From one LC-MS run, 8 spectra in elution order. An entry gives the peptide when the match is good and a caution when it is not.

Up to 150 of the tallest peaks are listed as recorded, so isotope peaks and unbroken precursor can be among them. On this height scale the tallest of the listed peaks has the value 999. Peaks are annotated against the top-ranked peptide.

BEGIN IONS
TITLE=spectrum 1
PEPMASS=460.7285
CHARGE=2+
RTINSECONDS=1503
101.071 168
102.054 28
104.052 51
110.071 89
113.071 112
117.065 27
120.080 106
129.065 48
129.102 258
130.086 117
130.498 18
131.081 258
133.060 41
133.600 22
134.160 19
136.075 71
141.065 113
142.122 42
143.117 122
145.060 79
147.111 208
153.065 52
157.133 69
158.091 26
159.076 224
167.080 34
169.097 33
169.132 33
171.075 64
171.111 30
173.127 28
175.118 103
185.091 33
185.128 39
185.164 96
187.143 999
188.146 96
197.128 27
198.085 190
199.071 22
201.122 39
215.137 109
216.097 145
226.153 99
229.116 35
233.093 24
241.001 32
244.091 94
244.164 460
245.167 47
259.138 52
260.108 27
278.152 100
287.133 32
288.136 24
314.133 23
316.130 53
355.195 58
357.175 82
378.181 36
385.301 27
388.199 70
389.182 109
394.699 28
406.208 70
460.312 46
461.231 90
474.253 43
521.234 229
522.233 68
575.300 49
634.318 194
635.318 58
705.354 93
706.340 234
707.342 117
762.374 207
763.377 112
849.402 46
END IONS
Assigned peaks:
Q immonium	101.071
M immonium	104.052
y1-H2O	129.102
y1-NH3	130.086
a2	131.081
b2-H2O	141.065
y1	147.111
b2	159.076
b3-H2O	198.085
b3	216.097
a4	259.138
y2	278.152
b4	287.133
internal-LDQ	357.175
y3-H2O	388.199
y3-NH3	389.182
y3	406.208
y4	521.234
y4 iso1	522.233
y5	634.318
y5 iso1	635.318
y6	705.354
y7	762.374
y7 iso1	763.377
y8	849.402
What it could be: {"ASGALDQMK": "99%"}
Observed mass: 919.442 Da
Termini: one end was not made by the enzyme
Order not fixed by the main ion series: none

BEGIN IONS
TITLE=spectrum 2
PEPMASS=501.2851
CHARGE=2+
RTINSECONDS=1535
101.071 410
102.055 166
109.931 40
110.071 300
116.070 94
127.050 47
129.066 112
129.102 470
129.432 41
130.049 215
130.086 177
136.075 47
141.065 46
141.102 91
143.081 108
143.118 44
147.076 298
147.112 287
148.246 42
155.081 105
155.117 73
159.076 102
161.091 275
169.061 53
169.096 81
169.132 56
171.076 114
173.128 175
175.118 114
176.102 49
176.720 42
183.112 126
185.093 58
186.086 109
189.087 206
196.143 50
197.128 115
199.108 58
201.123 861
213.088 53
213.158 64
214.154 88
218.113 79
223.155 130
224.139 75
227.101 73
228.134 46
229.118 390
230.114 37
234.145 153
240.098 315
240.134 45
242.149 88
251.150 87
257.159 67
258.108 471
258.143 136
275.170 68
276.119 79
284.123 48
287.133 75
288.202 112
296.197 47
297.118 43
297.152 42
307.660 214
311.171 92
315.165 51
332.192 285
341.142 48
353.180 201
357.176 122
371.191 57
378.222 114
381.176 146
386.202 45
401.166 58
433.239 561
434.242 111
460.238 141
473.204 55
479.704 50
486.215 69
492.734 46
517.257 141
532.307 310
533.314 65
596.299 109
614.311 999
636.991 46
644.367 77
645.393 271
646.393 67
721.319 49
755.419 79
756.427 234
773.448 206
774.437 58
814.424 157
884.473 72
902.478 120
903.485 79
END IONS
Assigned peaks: no ion series assigned
What it could be: no confident match
Observed mass: 1000.556 Da

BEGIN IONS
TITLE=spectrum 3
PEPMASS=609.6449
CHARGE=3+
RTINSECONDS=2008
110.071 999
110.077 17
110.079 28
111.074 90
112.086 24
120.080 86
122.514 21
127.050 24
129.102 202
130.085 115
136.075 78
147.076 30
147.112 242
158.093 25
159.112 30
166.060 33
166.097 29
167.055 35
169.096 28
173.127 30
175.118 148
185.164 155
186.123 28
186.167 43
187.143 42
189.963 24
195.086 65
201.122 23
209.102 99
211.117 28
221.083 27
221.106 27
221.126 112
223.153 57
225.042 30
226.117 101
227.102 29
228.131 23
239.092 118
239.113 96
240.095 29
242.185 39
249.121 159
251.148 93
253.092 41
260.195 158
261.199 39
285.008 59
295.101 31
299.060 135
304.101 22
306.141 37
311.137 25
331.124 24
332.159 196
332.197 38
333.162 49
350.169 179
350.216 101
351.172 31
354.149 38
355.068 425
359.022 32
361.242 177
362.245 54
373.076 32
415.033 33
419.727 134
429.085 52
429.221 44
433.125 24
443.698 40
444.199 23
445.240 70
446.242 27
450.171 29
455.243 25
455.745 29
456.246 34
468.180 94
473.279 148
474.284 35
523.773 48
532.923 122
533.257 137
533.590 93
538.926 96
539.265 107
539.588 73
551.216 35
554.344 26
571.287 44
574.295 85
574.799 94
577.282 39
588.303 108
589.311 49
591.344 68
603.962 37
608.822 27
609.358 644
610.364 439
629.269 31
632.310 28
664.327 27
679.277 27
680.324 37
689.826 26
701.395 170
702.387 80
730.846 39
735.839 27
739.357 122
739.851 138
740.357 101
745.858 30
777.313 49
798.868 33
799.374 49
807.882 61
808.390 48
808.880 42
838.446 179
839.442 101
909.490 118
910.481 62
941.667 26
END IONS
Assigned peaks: no ion series assigned
What it could be: unidentified
Observed mass: 1825.913 Da

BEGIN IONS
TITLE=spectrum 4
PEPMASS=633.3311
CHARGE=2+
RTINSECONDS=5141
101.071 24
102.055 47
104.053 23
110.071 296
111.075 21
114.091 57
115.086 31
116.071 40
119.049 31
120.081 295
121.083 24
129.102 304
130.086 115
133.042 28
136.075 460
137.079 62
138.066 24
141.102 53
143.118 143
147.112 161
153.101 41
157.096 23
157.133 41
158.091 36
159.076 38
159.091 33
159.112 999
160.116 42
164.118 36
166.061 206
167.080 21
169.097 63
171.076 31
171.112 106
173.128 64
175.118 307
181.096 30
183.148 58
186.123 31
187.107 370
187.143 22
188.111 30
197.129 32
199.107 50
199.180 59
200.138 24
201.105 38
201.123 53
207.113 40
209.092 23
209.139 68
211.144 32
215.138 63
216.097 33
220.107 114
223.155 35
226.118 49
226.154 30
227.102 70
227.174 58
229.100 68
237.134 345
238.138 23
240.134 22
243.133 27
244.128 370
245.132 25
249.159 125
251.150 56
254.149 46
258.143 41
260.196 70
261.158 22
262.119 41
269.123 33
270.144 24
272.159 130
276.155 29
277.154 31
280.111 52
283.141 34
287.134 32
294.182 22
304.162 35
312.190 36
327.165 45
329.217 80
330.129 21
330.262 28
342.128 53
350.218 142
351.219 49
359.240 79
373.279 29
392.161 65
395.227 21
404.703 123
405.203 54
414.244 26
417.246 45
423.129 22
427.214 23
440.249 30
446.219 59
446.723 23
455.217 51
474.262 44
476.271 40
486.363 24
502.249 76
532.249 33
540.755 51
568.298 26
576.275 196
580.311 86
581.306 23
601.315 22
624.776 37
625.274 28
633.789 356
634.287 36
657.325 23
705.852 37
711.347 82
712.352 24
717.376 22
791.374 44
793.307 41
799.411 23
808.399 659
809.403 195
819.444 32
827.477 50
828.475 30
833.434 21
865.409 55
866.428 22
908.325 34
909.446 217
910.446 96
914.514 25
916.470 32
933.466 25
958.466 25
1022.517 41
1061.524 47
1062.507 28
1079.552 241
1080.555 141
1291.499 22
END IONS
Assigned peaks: no ion series assigned
What it could be: not identified
Observed mass: 1264.648 Da

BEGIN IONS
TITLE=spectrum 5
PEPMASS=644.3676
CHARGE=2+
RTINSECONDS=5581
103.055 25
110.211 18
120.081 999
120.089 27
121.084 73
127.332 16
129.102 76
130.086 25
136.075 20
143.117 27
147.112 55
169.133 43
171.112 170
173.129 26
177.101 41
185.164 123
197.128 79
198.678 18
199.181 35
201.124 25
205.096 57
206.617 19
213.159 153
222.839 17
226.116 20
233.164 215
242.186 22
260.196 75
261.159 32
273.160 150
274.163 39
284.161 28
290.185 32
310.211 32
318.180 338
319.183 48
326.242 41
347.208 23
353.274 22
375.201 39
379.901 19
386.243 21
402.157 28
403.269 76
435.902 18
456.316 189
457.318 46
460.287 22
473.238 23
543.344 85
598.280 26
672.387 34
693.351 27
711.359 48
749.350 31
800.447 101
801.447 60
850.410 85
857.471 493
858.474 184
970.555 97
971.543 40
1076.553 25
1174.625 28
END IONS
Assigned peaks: no ion series assigned
What it could be: no peptide assigned
Observed mass: 1286.721 Da

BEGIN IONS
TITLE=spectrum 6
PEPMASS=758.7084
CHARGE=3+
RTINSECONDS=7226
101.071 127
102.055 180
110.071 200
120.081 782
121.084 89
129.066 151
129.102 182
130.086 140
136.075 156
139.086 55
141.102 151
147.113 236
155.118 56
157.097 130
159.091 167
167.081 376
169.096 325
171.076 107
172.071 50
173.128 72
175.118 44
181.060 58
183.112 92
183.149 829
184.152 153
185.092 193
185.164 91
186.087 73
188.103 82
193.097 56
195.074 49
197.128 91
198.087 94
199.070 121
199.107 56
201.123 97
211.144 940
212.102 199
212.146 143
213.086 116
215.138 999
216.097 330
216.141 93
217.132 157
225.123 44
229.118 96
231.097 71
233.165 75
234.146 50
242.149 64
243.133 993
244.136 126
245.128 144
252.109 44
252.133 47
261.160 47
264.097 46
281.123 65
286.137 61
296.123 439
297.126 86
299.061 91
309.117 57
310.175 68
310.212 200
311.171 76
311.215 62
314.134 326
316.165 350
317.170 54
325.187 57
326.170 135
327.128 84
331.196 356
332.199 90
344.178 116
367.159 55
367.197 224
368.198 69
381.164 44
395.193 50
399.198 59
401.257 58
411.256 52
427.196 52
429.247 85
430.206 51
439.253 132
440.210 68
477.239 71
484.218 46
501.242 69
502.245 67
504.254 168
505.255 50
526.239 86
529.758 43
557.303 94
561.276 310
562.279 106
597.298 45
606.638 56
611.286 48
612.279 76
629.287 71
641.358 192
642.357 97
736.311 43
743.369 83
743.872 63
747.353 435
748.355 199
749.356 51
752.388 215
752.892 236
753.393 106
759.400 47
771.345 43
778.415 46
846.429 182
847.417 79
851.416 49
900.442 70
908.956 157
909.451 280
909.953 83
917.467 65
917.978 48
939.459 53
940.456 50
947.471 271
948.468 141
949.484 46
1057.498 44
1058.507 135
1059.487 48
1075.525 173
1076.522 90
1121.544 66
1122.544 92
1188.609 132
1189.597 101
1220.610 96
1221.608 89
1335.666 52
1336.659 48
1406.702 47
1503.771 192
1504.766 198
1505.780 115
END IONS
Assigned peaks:
Q immonium	101.071
E immonium	102.055
H immonium	110.071
F immonium	120.081
F immonium iso1	121.084
y1-H2O	129.102
y1-NH3	130.086
Y immonium	136.075
y1	147.113
W immonium	159.091
internal-GHG	252.109
internal-PSE-H2O	296.123
internal-PSE-H2O iso1	297.126
y2	310.175
internal-PSE	314.134
internal-PAF	316.165
internal-PAF iso1	317.170
b3-H2O	326.170
internal-AFL	332.199
b3	344.178
y3	367.197
y3 iso1	368.198
internal-WGH	381.164
internal-PAFL	429.247
b4-H2O	440.210
y4	504.254
y4 iso1	505.255
y9-NH3++	529.758
internal-PAFLQ	557.303
y5	561.276
y5 iso1	562.279
internal-PSEPAF	629.287
y6	747.353
y6 iso1	748.355
y6 iso2	749.356
y13++	752.388
y13++ iso1	752.892
y13++ iso2	753.393
b7	771.345
y7	846.429
y15-H2O++	851.416
y16-NH3++	900.442
y16++	908.956
y16++ iso1	909.451
y16++ iso2	909.953
y8	947.471
y8 iso1	948.468
y9-NH3	1058.507
y9	1075.525
y9 iso1	1076.522
y10	1188.609
y11	1335.666
y11 iso1	1336.659
y12	1406.702
y13	1503.771
y13 iso1	1504.766
y13 iso2	1505.780
What it could be: {"IE[Methyl]SNPSEPAFLQTVWGHGYK": "25%"}
Observed mass: 2273.103 Da

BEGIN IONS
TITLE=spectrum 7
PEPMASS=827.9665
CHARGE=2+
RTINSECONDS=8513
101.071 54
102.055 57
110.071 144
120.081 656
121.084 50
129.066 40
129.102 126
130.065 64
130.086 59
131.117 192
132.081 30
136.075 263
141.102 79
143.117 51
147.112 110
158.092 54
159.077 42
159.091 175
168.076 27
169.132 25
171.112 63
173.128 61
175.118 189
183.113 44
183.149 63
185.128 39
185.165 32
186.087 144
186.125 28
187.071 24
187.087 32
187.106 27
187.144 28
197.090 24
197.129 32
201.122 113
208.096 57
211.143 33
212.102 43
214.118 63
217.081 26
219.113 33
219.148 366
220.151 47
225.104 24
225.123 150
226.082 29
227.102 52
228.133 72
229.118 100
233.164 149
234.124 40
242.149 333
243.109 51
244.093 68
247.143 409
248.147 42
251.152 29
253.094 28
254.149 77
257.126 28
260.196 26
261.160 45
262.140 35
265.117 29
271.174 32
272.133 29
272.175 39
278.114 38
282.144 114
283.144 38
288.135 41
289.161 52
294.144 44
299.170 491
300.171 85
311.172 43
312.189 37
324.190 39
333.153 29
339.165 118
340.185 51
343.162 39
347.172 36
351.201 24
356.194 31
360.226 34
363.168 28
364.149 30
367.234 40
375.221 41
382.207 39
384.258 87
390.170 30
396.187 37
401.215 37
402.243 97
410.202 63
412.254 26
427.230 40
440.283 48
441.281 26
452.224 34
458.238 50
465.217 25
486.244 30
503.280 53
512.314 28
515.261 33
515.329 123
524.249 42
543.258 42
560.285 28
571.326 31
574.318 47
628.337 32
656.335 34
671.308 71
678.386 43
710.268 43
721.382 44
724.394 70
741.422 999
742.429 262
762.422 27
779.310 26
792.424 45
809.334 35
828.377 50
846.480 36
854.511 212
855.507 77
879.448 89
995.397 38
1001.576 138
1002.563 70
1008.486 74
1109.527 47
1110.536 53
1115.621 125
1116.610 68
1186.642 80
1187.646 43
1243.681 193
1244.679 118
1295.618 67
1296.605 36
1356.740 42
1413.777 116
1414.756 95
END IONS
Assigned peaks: no ion series assigned
What it could be: unassigned
Observed mass: 1653.918 Da

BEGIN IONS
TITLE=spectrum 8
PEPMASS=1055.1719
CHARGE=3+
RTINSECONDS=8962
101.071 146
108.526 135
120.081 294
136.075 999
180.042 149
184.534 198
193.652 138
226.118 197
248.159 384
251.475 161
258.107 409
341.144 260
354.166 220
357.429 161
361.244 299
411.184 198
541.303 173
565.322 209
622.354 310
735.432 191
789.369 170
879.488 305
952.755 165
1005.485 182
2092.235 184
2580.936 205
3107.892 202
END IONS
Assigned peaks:
a1	101.071
F immonium	120.081
Y immonium	136.075
internal-PQ	226.118
y2	248.159
b2	258.107
internal-PQD	341.144
b3-NH3	354.166
y3	361.244
b4-NH3	411.184
b5	541.303
y6	622.354
y7	735.432
y9	879.488
What it could be: {"QELGISFPQDGYAGNLTSYENGSIGGFITK": "60%"}
Observed mass: 3162.494 Da

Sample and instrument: enzyme=trypsin. How were the spectra acquired? On Q Exactive, using HCD.